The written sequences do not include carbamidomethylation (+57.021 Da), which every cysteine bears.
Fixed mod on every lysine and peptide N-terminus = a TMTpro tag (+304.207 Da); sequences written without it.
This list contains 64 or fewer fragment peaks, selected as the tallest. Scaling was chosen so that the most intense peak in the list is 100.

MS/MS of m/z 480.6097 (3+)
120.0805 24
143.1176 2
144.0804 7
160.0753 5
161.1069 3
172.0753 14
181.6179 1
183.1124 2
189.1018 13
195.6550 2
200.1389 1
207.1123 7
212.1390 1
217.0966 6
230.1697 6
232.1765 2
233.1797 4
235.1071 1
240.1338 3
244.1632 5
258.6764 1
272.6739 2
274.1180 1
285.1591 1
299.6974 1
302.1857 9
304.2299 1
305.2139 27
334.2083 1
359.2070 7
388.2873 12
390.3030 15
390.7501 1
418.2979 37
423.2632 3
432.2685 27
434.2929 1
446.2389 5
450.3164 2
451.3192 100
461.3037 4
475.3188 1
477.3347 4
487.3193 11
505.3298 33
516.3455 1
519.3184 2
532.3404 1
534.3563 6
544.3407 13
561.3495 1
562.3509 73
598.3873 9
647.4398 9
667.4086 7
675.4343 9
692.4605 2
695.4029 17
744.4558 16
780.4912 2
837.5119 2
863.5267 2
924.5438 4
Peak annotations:
  451.32 y1+
  598.39 y2+
  299.70 y2++
  418.30 b1+
  505.33 b2+
  562.35 b3+
  675.43 b4+
  434.29 y1-NH3+
  667.41 y3-H3PO4+
  334.21 y3-H3PO4++
  780.49 y4-H3PO4+
  390.75 y4-H3PO4++
  837.51 y5-H3PO4+
  924.54 y6-H3PO4+
  487.32 b2-H2O+
  544.34 b3-H2O+
  744.46 b5-H3PO4+
  390.30 a1+
  477.33 a2+
  534.36 a3+
  647.44 a4+
  120.08 Imm-F
  305.21 cleaved tag
Proposed sequence: LSGLS(+79.97)FK (99%)
Elemental formula: C51[13C]14H109N10[15N]4O19P
Intensity explained: 68%
Bond coverage: 6 of 6
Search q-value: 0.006
Taxon: Homo sapiens
Observed mass: 1438.807 Da

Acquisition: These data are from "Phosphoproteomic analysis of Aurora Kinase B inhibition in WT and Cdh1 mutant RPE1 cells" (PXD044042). Derived from Homo sapiens. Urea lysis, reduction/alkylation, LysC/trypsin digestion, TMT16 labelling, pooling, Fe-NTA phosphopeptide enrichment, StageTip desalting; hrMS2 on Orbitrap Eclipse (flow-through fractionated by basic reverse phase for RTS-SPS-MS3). Enzyme: trypsin. Peptides were fragmented with HCD and the spectra were recorded on Orbitrap Eclipse.